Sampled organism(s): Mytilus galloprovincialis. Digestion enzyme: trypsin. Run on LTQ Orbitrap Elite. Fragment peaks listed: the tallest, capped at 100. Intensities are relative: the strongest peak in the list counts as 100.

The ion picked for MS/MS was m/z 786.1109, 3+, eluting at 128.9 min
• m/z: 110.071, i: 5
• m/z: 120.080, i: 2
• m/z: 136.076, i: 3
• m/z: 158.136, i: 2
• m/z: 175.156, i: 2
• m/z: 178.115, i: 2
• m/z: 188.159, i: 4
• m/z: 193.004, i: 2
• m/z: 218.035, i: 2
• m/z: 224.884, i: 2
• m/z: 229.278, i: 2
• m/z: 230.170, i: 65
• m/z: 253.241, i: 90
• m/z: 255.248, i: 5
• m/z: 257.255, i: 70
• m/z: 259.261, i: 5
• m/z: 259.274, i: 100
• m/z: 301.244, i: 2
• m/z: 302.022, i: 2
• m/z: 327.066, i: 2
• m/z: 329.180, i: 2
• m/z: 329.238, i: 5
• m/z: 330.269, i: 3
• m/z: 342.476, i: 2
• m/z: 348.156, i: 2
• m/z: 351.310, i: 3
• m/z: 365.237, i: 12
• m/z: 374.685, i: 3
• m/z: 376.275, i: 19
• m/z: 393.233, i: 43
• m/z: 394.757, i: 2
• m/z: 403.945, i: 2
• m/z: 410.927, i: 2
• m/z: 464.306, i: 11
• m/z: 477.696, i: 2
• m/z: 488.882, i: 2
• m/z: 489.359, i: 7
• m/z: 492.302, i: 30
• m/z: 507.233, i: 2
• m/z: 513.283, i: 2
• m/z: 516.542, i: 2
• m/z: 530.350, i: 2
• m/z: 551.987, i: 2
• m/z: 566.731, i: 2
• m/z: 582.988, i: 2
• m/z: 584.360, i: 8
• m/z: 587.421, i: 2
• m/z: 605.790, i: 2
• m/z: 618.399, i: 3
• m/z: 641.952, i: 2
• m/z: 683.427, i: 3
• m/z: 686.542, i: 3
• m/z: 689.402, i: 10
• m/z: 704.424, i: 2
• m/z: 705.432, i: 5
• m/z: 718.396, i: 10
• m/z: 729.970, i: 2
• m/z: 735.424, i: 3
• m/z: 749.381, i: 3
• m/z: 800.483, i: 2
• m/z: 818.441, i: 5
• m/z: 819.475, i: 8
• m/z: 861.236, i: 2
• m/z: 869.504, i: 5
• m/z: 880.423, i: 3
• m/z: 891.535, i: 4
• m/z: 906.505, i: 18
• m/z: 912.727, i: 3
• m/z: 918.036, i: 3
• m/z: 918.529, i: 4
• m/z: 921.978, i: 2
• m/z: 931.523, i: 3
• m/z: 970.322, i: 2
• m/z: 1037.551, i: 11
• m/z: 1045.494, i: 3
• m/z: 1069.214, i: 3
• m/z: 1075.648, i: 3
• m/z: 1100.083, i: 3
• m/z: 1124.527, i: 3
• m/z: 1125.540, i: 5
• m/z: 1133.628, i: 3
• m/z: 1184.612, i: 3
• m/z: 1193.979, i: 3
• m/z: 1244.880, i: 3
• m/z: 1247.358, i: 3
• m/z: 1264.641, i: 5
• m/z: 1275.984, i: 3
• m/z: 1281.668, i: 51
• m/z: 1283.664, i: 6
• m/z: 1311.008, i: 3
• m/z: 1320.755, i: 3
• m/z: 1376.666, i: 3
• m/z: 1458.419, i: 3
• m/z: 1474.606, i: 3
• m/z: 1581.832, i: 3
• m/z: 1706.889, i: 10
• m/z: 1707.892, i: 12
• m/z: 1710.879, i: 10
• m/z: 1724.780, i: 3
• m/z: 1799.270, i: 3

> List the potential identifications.
[+229.1629]-YVPEK[+229.1629]PFMSNSELK[+229.1629] (prob. 99%)

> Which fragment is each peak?
mz,ion
120.08,imm. F
136.08,imm. Y
230.17,intact tag
365.24,a1
376.28,y1
393.23,b1
464.31,a2
489.36,y2
492.30,b2
584.36,internal PEK[+229.1629]
618.40,y3
683.43,internal VPEK[+229.1629]
705.43,y4
718.40,b4
819.48,y5
906.51,y6
1037.55,y7
1075.65,b5
1184.61,y8
1264.64,y9-NH3
1281.67,y9

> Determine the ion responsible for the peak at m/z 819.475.
m/z 819.475 is labelled y5, which refers to the last 5 residues (NSELK), charge 1+.

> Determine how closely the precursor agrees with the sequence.
The calculated m/z is 786.1112, so the error is -0.3 ppm.

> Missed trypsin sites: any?
None present.